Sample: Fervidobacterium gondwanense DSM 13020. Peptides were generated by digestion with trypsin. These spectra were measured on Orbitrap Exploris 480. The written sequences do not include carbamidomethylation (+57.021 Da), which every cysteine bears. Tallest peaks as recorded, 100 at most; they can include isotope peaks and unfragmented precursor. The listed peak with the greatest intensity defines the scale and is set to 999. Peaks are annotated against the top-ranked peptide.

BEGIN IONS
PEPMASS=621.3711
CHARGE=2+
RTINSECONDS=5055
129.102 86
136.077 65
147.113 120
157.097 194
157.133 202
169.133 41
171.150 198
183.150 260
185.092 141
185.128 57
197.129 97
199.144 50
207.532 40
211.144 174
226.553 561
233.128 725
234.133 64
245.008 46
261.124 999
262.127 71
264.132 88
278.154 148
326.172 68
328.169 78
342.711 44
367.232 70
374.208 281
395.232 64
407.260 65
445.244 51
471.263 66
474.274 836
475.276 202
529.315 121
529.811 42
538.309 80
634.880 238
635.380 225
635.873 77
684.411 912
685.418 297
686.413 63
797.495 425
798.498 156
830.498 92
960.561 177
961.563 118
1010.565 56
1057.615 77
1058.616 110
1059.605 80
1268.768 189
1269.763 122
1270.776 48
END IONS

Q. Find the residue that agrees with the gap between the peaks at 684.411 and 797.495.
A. The step is 113.084; leucine or isoleucine (L/I) has residue mass 113.084 and matches it.

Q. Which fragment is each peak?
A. 129.102 [y1-H2O], 136.077 [imm(Y)], 147.113 [y1], 157.133 [a2], 169.133 [internal-PV-CO], 183.150 [internal-LP-CO], 185.128 [b2], 197.129 [internal-PV], 211.144 [internal-LP], 261.124 [y2-NH3], 262.127 [y2-NH3 M+1], 278.154 [y2], 328.169 [internal-PVM], 342.711 [y6++], 374.208 [internal-PYL], 445.244 [b4], 471.263 [internal-PYLP], 474.274 [y4], 475.276 [y4 M+1], 529.315 [y9++], 538.309 [internal-PIPVM], 684.411 [y6], 685.418 [y6 M+1], 797.495 [y7], 798.498 [y7 M+1], 960.561 [y8], 961.563 [y8 M+1], 1057.615 [y9]

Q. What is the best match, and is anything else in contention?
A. LAPYLPIPVMK (confidence 0.99)

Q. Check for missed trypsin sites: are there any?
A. No site was missed.

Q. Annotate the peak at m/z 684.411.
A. The peak at m/z 684.411 comes from y6, that is, the last 6 residues (PIPVMK), charge 1+.